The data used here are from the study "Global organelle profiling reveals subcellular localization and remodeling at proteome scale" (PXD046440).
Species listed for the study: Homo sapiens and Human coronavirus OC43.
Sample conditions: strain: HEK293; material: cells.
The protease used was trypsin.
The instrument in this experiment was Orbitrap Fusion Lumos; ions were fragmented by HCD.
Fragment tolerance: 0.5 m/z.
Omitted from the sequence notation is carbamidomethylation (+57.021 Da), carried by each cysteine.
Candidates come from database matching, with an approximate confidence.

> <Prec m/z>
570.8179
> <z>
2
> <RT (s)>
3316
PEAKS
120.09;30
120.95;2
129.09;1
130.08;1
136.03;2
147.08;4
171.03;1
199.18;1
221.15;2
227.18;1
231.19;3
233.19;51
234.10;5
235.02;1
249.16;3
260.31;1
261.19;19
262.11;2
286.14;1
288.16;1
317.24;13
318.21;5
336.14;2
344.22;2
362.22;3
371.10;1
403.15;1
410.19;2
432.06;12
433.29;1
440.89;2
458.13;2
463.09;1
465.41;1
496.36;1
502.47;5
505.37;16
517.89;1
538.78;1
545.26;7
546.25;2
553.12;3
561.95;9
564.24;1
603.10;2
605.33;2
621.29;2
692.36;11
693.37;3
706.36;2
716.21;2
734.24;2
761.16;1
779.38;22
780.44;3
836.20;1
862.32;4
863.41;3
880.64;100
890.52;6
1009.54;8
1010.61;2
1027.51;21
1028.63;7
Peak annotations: {"147.08": "y1+", "317.24": "y3+", "545.26": "y5+", "692.36": "y6+", "779.38": "y7+", "880.64": "y8+", "1027.51": "y9+", "261.19": "b2+", "362.22": "b3+", "1009.54": "y9-H2O+", "505.37": "y9-H2O++", "233.19": "a2+", "561.95": "precursor-H2O++", "120.09": "Imm-F", "546.25": "y5+ iso1", "693.37": "y6+ iso1", "780.44": "y7+ iso1", "1010.61": "y9-H2O+ iso1", "1028.63": "y9+ iso1"}
Suggested sequence: IFTSFLDGLK
ID confidence: 0.99
Next best: nothing close
Calculated monoisotopic mass: 1139.6227 Da
Mass error: -1.2 ppm
Share of listed intensity explained: 77%
Backbone bonds with an ion: 7 of 9
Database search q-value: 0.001
From protein: Alkyldihydroxyacetonephosphate synthase, peroxisomal (AGPS, O00116)
Neutral mass: 1139.621 Da
Cleavage: one end was not made by the enzyme
Order taken from the database: L6-D7, G8-L9